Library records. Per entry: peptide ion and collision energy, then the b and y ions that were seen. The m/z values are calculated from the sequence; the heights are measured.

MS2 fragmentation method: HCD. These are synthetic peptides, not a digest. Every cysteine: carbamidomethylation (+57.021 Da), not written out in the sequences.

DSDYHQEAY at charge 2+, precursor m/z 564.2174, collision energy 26
182.081/91.1 y1;
203.066/14.7 b2;
253.118/27.5 y2;
318.093/4.3 b3;
373.641/0.8 b6^2;
438.162/14.6 b7^2;
463.188/0.8 y7^2;
473.680/13.5 b8^2;
506.704/1.3 y8^2;
510.219/1.3 y4;
618.215/8.6 b5;
647.278/4.9 y5;
746.274/11.5 b6;
810.342/8.0 y6;
875.317/58.4 b7;
925.369/21.0 y7;
946.354/100.0 b8;
1012.401/0.8 y8

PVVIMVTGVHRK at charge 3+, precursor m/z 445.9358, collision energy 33
147.113/19.1 y1;
197.128/79.1 b2;
220.640/8.4 y3^2;
270.174/6.1 y4^2;
296.197/47.6 b3;
298.685/15.3 y5^2;
303.214/10.0 y2;
349.209/35.0 y6^2;
398.743/19.2 y7^2;
409.281/44.0 b4;
440.273/43.5 y3;
464.263/51.3 y8^2;
520.805/47.4 y9^2;
539.341/13.2 y4;
540.321/31.2 b5;
570.340/54.3 y10^2;
596.363/68.1 y5;
619.874/18.6 y11^2;
639.390/4.9 b6;
697.410/100.0 y6;
796.479/42.0 y7;
927.519/49.9 y8;
1040.603/11.1 y9

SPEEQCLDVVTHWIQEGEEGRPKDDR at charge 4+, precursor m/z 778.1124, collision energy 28
175.119/42.8 y1;
185.092/60.5 b2;
290.146/100.0 y2;
314.135/33.9 b3;
422.225/15.7 y7^2;
443.177/31.1 b4;
486.746/6.7 y8^2;
571.236/13.1 b5;
579.779/14.4 y10^2;
617.963/19.8 y15^3;
644.300/5.4 y11^2;
651.645/19.6 y16^3;
684.668/24.3 y17^3;
698.314/9.7 b12^2;
708.329/19.4 y12^2;
717.691/24.5 y18^3;
756.033/25.2 y19^3;
764.871/39.8 y13^2;
791.354/7.0 b13^2;
793.728/18.1 y20^3;
847.071/48.8 y21^3;
847.896/5.7 b14^2;
857.911/32.1 y14^2;
889.758/29.7 y22^3;
926.440/21.5 y15^2;
932.772/34.5 y23^3;
940.768/30.6 b24^3;
959.378/14.5 b8;
975.786/33.7 y24^3;
976.446/31.6 b16^2;
976.964/12.4 y16^2;
1026.498/10.3 y17^2

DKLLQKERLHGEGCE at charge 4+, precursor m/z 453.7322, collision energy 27
148.060/70.4 y1;
244.129/11.6 b2;
357.213/6.7 b3;
440.258/4.6 b11^3;
483.272/27.8 b12^3;
502.279/100.0 b13^3;
555.623/57.1 b14^3;
631.372/17.4 b10^2;
724.404/5.4 b12^2;
752.915/24.3 b13^2

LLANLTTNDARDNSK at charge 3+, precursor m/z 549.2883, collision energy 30
147.113/28.3 y1;
227.175/26.0 b2;
234.145/5.1 y2;
345.680/4.6 y6^2;
348.188/5.4 y3;
463.215/5.3 y4;
510.739/10.2 y9^2;
561.263/26.1 y10^2;
617.805/22.1 y11^2;
674.826/23.8 y12^2;
690.353/11.3 y6;
710.345/100.0 y13^2;
766.887/25.0 y14^2;
919.423/9.0 y8;
1020.470/9.9 y9;
1121.518/10.5 y10

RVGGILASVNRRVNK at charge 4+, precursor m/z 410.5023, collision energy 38
131.081/3.9 y2^2;
147.113/11.4 y1;
242.156/0.4 b5^2;
256.177/2.7 b2;
261.156/3.8 y2;
313.198/10.4 b3;
336.717/0.6 y5^2;
348.540/0.7 y9^3;
360.224/1.2 y3;
370.220/100.0 b4;
377.732/0.5 b8^2;
386.235/0.6 y10^3;
393.738/1.1 y6^2;
427.262/0.7 b12^3;
427.266/0.7 b9^2;
443.272/2.5 y7^2;
483.304/51.6 b5;
486.789/20.5 y8^2;
498.299/1.4 b14^3;
516.325/2.0 y4;
522.307/56.0 y9^2;
562.338/1.0 b11^2;
578.849/23.5 y10^2;
596.388/4.7 b6

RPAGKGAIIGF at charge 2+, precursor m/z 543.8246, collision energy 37
166.086/50.3 y1;
223.108/51.9 y2;
254.161/5.1 b2;
255.661/3.3 b5^2;
284.172/3.1 b6^2;
319.690/41.8 b7^2;
325.198/6.7 b3;
336.192/11.4 y3;
376.232/67.2 b8^2;
382.220/15.3 b4;
432.774/8.1 b9^2;
461.285/2.6 b10^2;
510.315/35.9 b5;
567.336/27.1 b6;
577.334/1.6 y6;
638.373/85.4 b7;
751.457/100.0 b8;
864.541/11.4 b9;
921.563/6.7 b10;
930.541/1.9 y10

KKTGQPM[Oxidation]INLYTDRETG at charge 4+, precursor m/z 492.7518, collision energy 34
129.102/64.2 b2^2;
177.087/5.5 y2;
257.197/4.8 b2;
263.143/1.7 b7^3;
272.166/1.9 b5^2;
320.692/2.4 b6^2;
338.852/3.3 b9^3;
339.656/3.5 y6^2;
394.210/18.7 b7^2;
421.188/2.3 y7^2;
450.752/13.0 b8^2;
462.231/18.8 y4;
507.774/40.6 b9^2;
543.325/10.8 b5;
564.316/26.2 b10^2;
577.258/26.8 y5;
645.847/2.0 b11^2;
678.305/100.0 y6;
787.413/2.7 b7;
841.369/18.6 y7;
954.453/2.9 y8;
1014.540/1.7 b9

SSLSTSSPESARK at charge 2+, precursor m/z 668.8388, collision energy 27
147.113/3.5 y1;
175.071/11.8 b2;
288.155/21.1 b3;
303.214/4.4 y2;
344.193/1.4 y6^2;
374.251/4.4 y3;
375.187/22.4 b4;
387.709/2.2 y7^2;
431.225/4.8 y8^2;
461.283/14.8 y4;
476.235/5.3 b5;
481.749/14.1 y9^2;
525.265/52.5 y10^2;
563.267/3.3 b6;
581.807/63.4 y11^2;
590.326/2.4 y5;
625.323/13.3 y12^2;
650.299/4.9 b7;
687.378/100.0 y6;
774.410/59.9 y7;
861.442/78.3 y8;
876.395/2.0 b9;
962.490/60.1 y9;
1049.522/69.0 y10;
1162.606/6.3 y11;
1190.565/4.8 b12

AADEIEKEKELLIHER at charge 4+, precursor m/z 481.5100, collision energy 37
143.081/38.0 b2;
175.119/39.4 y1;
221.114/25.1 y3^2;
258.108/8.4 b3;
277.656/14.9 y4^2;
304.162/23.3 y2;
334.198/3.1 y5^2;
390.740/4.5 y6^2;
432.254/1.7 y10^3;
441.220/100.0 y3;
455.261/1.7 y7^2;
475.268/1.7 y11^3;
512.963/4.0 y12^3;
519.309/6.7 y8^2;
554.305/99.0 y4;
555.977/2.4 y13^3;
583.830/6.8 y9^2;
594.320/7.6 y14^3;
617.999/2.8 y15^3;
647.878/21.3 y10^2;
667.389/64.2 y5;
712.399/21.1 y11^2;
768.941/13.7 y12^2;
780.473/37.8 y6;
833.462/4.9 y13^2;
890.976/3.1 y14^2;
909.515/35.6 y7;
1037.610/19.0 y8;
1166.653/14.0 y9;
1294.748/2.1 y10

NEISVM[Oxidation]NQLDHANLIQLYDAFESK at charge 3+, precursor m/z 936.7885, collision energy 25
147.113/1.1 y1;
234.145/5.9 y2;
244.093/54.4 b2;
357.177/36.2 b3;
363.187/3.9 y3;
430.195/0.6 y7^2;
444.209/7.2 b4;
510.256/4.8 y4;
543.277/0.6 b5;
550.767/5.5 y9^2;
581.293/8.3 y5;
607.309/3.7 y10^2;
684.814/1.2 b12^2;
690.313/2.5 b6;
696.320/9.0 y6;
741.836/14.5 b13^2;
798.378/27.3 b14^2;
824.920/2.3 y14^2;
854.920/10.2 b15^2;
859.383/22.5 y7;
882.434/3.1 y15^2;
918.949/10.1 b16^2;
938.976/4.3 y16^2;
972.467/20.1 y8;
975.491/7.1 b17^2;
1003.005/3.4 y17^2;
1045.498/0.8 b9;
1057.023/0.9 b18^2;
1060.026/13.6 y18^2;
1100.526/35.1 y9;
1114.536/0.8 b19^2;
1133.544/33.1 y19^2;
1183.078/22.6 y20^2;
1213.610/15.0 y10;
1223.589/0.9 b21^2;
1226.594/100.0 y21^2;
1283.136/40.9 y22^2;
1326.694/3.9 y11;
1440.737/2.1 y12;
1482.664/0.8 b13;
1595.748/2.8 b14;
1708.832/2.2 b15

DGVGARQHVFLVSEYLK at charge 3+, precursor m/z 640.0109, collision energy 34
147.113/80.8 y1;
173.056/8.4 b2;
260.197/38.2 y2;
272.124/9.2 b3;
411.204/100.0 b8^2;
423.260/18.2 y3;
460.738/65.4 b9^2;
534.273/72.0 b10^2;
552.303/9.6 y4;
556.284/4.4 b6;
590.815/41.3 b11^2;
639.335/43.3 y5;
640.349/72.7 b12^2;
683.865/8.6 b13^2;
684.342/26.3 b7;
738.403/35.3 y6;
748.386/11.6 b14^2;
795.444/5.7 y13^2;
821.401/60.5 b8;
823.954/31.0 y14^2;
851.487/29.6 y7;
873.489/5.4 y15^2;
920.470/11.1 b9;
998.556/44.7 y8;
1067.538/5.1 b10;
1097.624/4.3 y9

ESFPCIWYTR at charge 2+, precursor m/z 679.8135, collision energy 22
175.119/1.7 y1;
217.082/5.1 b2;
276.167/4.5 y2;
364.150/4.5 b3;
439.230/11.6 y3;
449.716/0.8 y6^2;
461.203/0.2 b4;
498.242/100.0 y7^2;
571.776/34.4 y8^2;
615.292/0.7 y9^2;
621.234/0.8 b5;
625.309/26.7 y4;
734.318/1.7 b6;
738.393/6.3 y5;
898.424/6.9 y6;
920.397/1.1 b7;
995.477/58.5 y7;
1083.460/0.4 b8;
1142.545/3.5 y8;
1229.577/0.2 y9